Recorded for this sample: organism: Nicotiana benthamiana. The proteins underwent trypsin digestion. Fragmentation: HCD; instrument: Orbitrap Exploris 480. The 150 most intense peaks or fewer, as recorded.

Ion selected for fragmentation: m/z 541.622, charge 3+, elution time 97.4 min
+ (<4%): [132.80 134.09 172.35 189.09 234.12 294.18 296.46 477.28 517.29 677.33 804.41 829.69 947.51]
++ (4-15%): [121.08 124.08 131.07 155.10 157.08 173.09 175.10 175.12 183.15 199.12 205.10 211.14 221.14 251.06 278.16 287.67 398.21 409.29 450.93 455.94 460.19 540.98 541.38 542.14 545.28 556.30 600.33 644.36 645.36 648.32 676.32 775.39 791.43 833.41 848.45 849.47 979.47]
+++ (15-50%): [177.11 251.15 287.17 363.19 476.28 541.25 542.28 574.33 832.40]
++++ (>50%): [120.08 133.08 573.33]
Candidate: LHFFMVGFAPLTSR [almost certain, 99%]
Elemental formula: C78H115N19O17S
Matched intensity: 65%
Precursor neutral mass: 1621.844 Da
Annotated peaks: 120.08 = immonium F | 121.08 = immonium F M+1 | 173.09 = y3-H2O++ | 175.12 = y1 | 183.15 = internal PL-CO | 189.09 = internal TS | 205.10 = internal GF | 211.14 = internal PL | 251.15 = b2 | 278.16 = y5-H2O++ | 287.17 = y5++ | 287.67 = y5++ M+1 | 363.19 = y3 | 398.21 = b3 | 476.28 = y4 | 477.28 = y4 M+1 | 545.28 = b4 | 556.30 = y5-NH3 | 573.33 = y5 | 574.33 = y5 M+1 | 644.36 = y6 | 645.36 = y6 M+1 | 648.32 = a5 | 676.32 = b5 | 677.33 = b5 M+1 | 775.39 = b6 | 791.43 = y7 | 804.41 = a7 | 832.40 = b7 | 833.41 = b7 M+1 | 848.45 = y8 | 947.51 = y9 | 979.47 = b8